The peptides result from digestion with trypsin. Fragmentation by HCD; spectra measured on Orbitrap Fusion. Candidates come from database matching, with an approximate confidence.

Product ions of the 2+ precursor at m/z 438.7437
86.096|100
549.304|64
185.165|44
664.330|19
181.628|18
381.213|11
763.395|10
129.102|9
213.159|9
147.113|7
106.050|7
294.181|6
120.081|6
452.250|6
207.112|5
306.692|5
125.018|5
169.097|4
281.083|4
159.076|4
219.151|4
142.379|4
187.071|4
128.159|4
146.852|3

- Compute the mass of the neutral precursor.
  Multiplying (m/z − 1.00728) by 2 gives a neutral mass of 875.473 Da.

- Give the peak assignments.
  147.11	y1 +K
294.18	y2 +F
381.21	y3 +S
452.25	y4 +A
549.30	y5 +P
664.33	y6 +D
763.40	y7 +V
213.16	b2 +IV
129.10	y1-H2O
185.17	a2
159.08	internal AS
169.10	internal PA
86.10	immonium L/I
120.08	immonium F

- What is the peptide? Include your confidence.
  IVDPASFK
Confidence: very high, 99%

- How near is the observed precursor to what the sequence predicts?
  The calculated value is m/z 438.7449, and the resulting error is -2.8 ppm.